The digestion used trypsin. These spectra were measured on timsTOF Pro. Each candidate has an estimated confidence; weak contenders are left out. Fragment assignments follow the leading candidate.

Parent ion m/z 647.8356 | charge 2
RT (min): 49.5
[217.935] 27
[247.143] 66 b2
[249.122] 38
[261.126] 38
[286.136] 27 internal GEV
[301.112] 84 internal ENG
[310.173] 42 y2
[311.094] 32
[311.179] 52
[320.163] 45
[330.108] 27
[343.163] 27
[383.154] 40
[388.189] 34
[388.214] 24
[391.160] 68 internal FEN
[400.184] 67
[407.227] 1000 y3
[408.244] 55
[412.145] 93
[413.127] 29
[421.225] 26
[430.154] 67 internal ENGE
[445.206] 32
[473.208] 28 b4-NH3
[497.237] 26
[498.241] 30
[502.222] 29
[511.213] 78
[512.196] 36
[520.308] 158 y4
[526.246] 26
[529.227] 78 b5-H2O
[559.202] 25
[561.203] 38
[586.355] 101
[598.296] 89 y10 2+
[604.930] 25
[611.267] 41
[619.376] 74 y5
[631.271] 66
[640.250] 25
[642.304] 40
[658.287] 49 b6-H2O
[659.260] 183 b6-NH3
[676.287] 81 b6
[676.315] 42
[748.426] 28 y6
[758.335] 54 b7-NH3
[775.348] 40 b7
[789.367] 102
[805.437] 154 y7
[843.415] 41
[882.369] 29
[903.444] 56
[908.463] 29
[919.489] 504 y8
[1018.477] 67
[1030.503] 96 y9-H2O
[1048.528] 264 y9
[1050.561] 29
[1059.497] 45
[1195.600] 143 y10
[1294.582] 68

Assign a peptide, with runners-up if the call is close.
VFENGEVIPYK, probability 99%

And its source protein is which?
C3/C5 convertase (LOC113064084, A0A6P6M3H4, Carassius auratus), residues 101 to 111 (not unique: other genes encoding it, 22).

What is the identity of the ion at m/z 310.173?
At m/z 310.173 the ion is y2, which denotes the last 2 residues (YK), charge 1+.

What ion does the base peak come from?
mz=407.227; ion=y3; description=the last 3 residues (PYK), charge 1+

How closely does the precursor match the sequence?
The error is -3.0 ppm relative to the theoretical m/z of 647.8375.